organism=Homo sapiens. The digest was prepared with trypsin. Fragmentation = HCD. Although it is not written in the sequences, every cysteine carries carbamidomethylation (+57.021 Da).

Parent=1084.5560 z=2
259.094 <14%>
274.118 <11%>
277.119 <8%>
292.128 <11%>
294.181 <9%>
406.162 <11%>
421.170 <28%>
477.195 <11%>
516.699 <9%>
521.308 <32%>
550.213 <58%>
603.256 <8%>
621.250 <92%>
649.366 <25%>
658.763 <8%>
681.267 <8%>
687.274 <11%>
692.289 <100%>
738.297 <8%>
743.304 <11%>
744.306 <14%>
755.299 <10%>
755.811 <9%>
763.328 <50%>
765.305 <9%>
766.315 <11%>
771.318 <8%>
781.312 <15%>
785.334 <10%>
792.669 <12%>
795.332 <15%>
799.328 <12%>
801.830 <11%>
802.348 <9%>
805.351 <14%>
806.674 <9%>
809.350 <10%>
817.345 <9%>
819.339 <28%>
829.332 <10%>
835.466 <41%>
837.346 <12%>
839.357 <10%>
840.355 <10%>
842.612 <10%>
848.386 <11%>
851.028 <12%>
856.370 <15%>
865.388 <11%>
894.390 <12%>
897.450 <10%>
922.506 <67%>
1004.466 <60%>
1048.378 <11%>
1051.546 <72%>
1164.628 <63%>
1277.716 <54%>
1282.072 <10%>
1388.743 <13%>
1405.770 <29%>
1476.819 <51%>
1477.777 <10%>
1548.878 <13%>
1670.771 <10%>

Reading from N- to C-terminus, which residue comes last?
Lysine, i.e. K.

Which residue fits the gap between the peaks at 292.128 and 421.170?
The two peaks differ by 129.042; this matches glutamate (E), residue mass 129.043.

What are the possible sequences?
* [Carbamyl]-TFEEAAAQLLESSVQNLFK [fairly high]

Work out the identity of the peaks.
- 294.18: y2
- 521.31: y4
- 649.37: y5
- 835.47: y7
- 922.51: y8
- 1051.55: y9
- 1164.63: y10
- 1277.72: y11
- 1405.77: y12
- 1476.82: y13
- 292.13: b2
- 421.17: b3
- 550.21: b4
- 621.25: b5
- 692.29: b6
- 763.33: b7
- 1004.47: b9
- 1388.74: y12-17
- 274.12: b2-18
- 259.09: int. EE
- 277.12: int. FE
- 406.16: int. FEE
- 477.20: int. FEEA

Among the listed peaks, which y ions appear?
y2, y4, y5, y7, y8, y9, y10, y11, y12 and y13.

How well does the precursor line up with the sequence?
The calculated m/z equals 1084.5471; accordingly, the error equals +8.2 ppm.